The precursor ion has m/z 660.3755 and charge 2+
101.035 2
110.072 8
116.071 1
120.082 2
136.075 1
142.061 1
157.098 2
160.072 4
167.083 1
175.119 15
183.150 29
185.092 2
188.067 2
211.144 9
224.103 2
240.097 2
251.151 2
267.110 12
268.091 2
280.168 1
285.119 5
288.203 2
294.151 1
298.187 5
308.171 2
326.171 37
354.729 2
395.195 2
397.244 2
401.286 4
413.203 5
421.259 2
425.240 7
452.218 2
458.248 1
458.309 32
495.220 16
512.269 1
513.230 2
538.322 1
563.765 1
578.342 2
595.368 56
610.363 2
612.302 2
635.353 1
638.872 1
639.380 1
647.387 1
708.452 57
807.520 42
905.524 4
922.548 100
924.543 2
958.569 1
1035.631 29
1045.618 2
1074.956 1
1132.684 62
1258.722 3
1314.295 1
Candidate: [Carbamyl]-GSPIDVLHGLIR, probability 80%
Observed mass: 1318.736 Da
Peak identities:
101.035	b1
110.072	imm(H)
157.098	internal SP-CO
160.072	a2
167.083	internal SP-H2O
175.119	y1
183.150	internal PI-CO
185.092	internal SP
188.067	b2
211.144	internal PI
251.151	internal LH
267.110	b3-H2O
285.119	b3
288.203	y2
308.171	internal LHG
326.171	internal PID
354.729	y6 2+
401.286	y3
413.203	internal SPID
421.259	internal LHGL
425.240	internal PIDV
458.309	y4
495.220	b5-H2O
513.230	b5
538.322	internal PIDVL
578.342	y5-NH3
595.368	y5
610.363	y11 2+
612.302	b6
708.452	y6
807.520	y7
905.524	y8-NH3
922.548	y8
1035.631	y9
1132.684	y10

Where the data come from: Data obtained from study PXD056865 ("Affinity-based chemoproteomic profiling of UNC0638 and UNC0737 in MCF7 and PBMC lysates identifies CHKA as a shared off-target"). Sample species: Homo sapiens. Cleaved with trypsin. Instrument = Q Exactive. Fragments with a clear isotope pattern were recalculated as singly charged ions.